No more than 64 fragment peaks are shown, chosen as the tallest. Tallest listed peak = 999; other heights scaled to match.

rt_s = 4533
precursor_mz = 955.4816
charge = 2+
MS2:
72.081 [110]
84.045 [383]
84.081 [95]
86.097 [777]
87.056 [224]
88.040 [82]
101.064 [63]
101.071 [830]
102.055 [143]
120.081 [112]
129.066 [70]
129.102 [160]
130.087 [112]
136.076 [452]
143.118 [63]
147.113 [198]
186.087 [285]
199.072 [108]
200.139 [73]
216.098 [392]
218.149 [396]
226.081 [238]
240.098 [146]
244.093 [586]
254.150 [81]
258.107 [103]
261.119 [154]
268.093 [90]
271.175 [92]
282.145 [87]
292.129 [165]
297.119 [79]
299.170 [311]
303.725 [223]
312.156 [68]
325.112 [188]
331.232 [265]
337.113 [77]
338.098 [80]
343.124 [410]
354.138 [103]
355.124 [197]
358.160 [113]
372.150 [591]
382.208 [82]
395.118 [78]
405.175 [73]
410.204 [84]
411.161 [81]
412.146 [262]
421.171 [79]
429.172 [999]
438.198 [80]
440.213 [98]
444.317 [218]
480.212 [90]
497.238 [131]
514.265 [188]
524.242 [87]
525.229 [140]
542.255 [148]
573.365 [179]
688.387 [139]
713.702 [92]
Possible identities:
  NEQGIYQEFIDELLAK | 99%
PTMs: none
Elemental formula: C86H132N20O29
Calculated monoisotopic mass: 1908.9469 Da
Error: +0.9 ppm
Explained intensity: 78%
Backbone bonds with an ion: 10 of 15
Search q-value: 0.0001
Protein match: Glutamate--tRNA ligase (gltX, A0ABM9N0E0)
Residues: 89-104
Protein's organism: Fructobacillus tropaeoli
Precursor neutral mass: 1908.949 Da
Stretches of unproven order: N1-E2, Y6-I10
Peaks accounted for:
- b4, 429.172
- Q immonium, 101.071
- L/I immonium, 86.097
- b3, 372.150
- b2, 244.093
- Y immonium, 136.076
- y2, 218.149
- a2, 216.098
- E-H2O immonium, 84.045
- int QGI, 299.170
- int QG, 186.087
- y3, 331.232
- b4-NH3, 412.146
- b2-H2O, 226.081
- a1, 87.056
- y4, 444.317
- y1, 147.113
- b3-NH3, 355.124
- a5, 514.265
- y5, 573.365
- int YQ, 292.129
- y1-H2O, 129.102
- b5, 542.255
- int EQ-H2O, 240.098
- E immonium, 102.055
- b5-NH3, 525.229
- y6, 688.387
- int IDE, 358.160
- F immonium, 120.081
- y1-NH3, 130.087
- int EQ, 258.107
- b3-H2O, 354.138
- K-NH3 immonium, 84.081
- b5-H2O, 524.242
- D immonium, 88.040
- b4-H2O, 411.161
- int YQE, 421.171
- int QEF, 405.175
- y2-H2O, 200.139

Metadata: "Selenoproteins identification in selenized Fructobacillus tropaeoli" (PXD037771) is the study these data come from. Sample organism: Fructobacillus tropaeoli. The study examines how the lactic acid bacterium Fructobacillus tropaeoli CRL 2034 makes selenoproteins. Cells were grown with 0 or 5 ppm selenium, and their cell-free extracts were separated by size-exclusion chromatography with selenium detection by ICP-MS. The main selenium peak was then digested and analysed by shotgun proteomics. Conditions of this sample: strain: CRL 2034; material: cell-free extract; medium: MRSf; time: 24 h growth; extract: size-exclusion chromatography selenium peak fraction, trypsin digest. Proteolytic enzyme: trypsin. Tandem mass spectra were obtained on Q Exactive HF by means of HCD fragmentation.